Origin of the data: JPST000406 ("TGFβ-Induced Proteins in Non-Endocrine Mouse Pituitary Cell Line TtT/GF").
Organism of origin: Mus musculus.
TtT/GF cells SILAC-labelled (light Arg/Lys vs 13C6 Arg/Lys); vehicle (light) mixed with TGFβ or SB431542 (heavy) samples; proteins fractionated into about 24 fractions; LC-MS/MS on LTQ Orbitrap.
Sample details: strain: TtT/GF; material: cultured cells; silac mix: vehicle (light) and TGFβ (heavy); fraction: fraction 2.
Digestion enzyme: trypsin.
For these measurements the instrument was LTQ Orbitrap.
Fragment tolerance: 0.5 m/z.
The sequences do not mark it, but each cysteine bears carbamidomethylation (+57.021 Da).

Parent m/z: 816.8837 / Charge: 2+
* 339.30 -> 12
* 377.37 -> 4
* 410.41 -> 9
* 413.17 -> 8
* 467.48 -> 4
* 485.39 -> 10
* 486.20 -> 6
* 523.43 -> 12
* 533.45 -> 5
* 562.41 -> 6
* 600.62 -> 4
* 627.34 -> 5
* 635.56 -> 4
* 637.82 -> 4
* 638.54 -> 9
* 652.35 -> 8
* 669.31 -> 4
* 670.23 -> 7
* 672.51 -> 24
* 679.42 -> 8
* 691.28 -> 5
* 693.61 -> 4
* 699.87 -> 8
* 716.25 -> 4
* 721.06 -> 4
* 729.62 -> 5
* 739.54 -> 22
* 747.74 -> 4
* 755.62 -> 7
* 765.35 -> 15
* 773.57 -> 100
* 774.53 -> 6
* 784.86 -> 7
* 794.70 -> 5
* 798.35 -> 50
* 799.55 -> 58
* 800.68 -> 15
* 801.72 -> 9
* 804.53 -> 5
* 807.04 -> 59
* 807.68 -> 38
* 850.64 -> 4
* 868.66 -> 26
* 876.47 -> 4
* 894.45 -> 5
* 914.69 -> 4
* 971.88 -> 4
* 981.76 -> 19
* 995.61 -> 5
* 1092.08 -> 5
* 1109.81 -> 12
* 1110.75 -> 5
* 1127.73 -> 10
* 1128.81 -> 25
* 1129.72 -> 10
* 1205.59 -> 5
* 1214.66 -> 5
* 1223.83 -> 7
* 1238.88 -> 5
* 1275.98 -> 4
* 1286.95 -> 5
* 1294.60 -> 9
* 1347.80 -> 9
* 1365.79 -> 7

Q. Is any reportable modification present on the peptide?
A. Yep: a heavy SILAC label on R14.

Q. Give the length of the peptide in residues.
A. It contains 14 residues.

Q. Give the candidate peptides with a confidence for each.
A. {"FSCEQLETDLAASR(+6)": "almost certain, 99%"}

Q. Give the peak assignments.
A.
339.30	y3
377.37	b3-H2O
410.41	y4
523.43	y5
638.54	y6
652.35	b5
739.54	y7
765.35	b6
807.68	prec-H2O++
850.64	y8-H2O
868.66	y8
876.47	b7-H2O
894.45	b7
981.76	y9
995.61	b8
1109.81	y10
1205.59	b10-H2O
1223.83	b10
1238.88	y11
1294.60	b11
1347.80	b12-H2O
1365.79	b12

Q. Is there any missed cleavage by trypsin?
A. Missed cleavages: none.

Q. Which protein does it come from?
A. Golgb1 protein (Golgb1, B2RWW2), residues 2342 to 2355.